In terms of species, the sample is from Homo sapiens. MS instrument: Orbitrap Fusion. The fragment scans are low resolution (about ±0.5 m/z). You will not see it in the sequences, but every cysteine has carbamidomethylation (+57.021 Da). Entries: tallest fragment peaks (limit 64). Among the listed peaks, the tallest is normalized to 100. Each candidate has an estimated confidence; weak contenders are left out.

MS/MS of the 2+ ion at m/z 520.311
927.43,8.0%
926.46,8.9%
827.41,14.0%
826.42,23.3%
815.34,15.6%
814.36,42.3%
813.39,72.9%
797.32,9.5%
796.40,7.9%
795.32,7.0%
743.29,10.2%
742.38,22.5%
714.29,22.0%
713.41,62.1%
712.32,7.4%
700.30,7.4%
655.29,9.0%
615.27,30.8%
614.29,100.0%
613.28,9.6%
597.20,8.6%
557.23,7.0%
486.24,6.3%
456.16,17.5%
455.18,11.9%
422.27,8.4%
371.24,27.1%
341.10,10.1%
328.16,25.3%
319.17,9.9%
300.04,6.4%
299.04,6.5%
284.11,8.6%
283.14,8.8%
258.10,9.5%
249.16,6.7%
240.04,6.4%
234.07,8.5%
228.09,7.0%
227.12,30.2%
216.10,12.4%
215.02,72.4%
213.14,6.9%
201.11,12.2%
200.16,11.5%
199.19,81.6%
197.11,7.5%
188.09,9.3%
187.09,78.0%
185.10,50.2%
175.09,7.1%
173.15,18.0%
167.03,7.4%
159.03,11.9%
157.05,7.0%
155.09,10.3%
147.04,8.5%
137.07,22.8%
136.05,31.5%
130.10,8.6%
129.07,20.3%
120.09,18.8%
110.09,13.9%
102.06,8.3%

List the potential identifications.
1) LLASSINGVR(+10)	99%

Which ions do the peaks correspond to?
y1 (185.10), y3 (341.10), y4 (455.18), y6 (655.29), y6(2+) (328.16), y7 (742.38), y8 (813.39), y9 (926.46), b2 (227.12), y1-H2O (167.03), y8-H2O (795.32), y8-NH3 (796.40), a2 (199.19), a6 (557.23), y7+i (743.29), y8+i (814.36)

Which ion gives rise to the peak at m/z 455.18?
For m/z 455.18, the assignment is y4: the last 4 residues (NGVR), charge 1+.

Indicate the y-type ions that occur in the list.
y1, y3, y4, y6, y7, y8 and y9.

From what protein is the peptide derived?
E3 ubiquitin-protein ligase TRIM32 (TRIM32, Q13049), residues 51 to 60.

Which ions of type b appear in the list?
b2.